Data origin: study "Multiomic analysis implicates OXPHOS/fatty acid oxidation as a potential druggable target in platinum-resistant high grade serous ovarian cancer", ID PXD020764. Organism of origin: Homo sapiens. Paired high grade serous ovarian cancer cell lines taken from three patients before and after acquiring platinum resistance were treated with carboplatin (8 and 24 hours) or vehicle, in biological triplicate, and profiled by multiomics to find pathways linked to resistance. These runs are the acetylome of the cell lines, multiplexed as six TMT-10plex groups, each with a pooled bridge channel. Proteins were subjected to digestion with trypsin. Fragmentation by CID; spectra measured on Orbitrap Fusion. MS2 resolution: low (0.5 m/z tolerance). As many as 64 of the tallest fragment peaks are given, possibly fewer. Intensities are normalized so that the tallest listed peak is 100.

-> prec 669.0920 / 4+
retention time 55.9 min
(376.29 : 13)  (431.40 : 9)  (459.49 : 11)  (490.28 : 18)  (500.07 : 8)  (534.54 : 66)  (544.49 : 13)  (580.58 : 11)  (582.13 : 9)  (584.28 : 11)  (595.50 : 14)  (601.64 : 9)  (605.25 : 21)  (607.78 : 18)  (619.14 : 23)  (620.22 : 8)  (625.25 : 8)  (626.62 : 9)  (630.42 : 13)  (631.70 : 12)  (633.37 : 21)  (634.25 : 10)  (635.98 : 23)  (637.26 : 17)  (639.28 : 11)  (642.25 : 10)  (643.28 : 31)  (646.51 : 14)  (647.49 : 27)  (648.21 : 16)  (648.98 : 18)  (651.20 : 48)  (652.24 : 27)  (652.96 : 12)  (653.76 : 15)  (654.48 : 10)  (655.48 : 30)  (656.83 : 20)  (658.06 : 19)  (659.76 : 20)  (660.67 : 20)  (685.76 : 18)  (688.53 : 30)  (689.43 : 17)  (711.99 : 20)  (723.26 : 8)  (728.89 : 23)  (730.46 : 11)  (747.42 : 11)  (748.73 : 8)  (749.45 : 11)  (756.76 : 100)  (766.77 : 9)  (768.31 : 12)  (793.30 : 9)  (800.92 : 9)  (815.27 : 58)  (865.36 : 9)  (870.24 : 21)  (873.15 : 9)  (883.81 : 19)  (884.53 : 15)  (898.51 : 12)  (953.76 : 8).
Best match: (tmt)-QLIALC(cam)C(cam)YHAK(ac)HC(cam)QENK(tmt) (confidence 0.99)
Modifications: a TMT 6/10/11-plex tag on the N-terminus, carbamidomethylation on C6, carbamidomethylation on C7, acetylation on K11, carbamidomethylation on C13 and a TMT 6/10/11-plex tag on K17; Elemental formula: C109[13C]8H187N31[15N]2O32S3; Theoretical neutral mass: 2672.3391 Da; Precursor error: -0.1 ppm; Backbone bonds with an ion: 9 of 16; Neutral mass: 2672.339 Da; Residues the ladder does not order: Q1-I3, L5-C7, H9-K11, H12-C13
Interpreted peaks:
(376.29 : 13) [y1]  (431.40 : 9) [none]  (459.49 : 11) [none]  (490.28 : 18) [y2]  (500.07 : 8) [none]  (534.54 : 66) [none]  (544.49 : 13) [none]  (580.58 : 11) [none]  (582.13 : 9) [none]  (584.28 : 11) [b3]  (595.50 : 14) [none]  (601.64 : 9) [none]  (605.25 : 21) [none]  (607.78 : 18) [none]  (619.14 : 23) [y3]  (620.22 : 8) [y3+i]  (625.25 : 8) [none]  (626.62 : 9) [none]  (630.42 : 13) [none]  (631.70 : 12) [none]  (633.37 : 21) [none]  (634.25 : 10) [none]  (635.98 : 23) [none]  (637.26 : 17) [none]  (639.28 : 11) [none]  (642.25 : 10) [none]  (643.28 : 31) [y8^2 or b13^3]  (646.51 : 14) [none]  (647.49 : 27) [none]  (648.21 : 16) [none]  (648.98 : 18) [none]  (651.20 : 48) [none]  (652.24 : 27) [none]  (652.96 : 12) [none]  (653.76 : 15) [none]  (654.48 : 10) [none]  (655.48 : 30) [b4]  (656.83 : 20) [none]  (658.06 : 19) [none]  (659.76 : 20) [none]  (660.67 : 20) [none]  (685.76 : 18) [none]  (688.53 : 30) [none]  (689.43 : 17) [none]  (711.99 : 20) [y9^2]  (723.26 : 8) [none]  (728.89 : 23) [none]  (730.46 : 11) [b10^2 or y4-NH3]  (747.42 : 11) [y4]  (748.73 : 8) [none]  (749.45 : 11) [none]  (756.76 : 100) [none]  (766.77 : 9) [none]  (768.31 : 12) [none]  (793.30 : 9) [y10^2]  (800.92 : 9) [none]  (815.27 : 58) [b11^2]  (865.36 : 9) [none]  (870.24 : 21) [none]  (873.15 : 9) [none]  (883.81 : 19) [none]  (884.53 : 15) [none]  (898.51 : 12) [none]  (953.76 : 8) [none].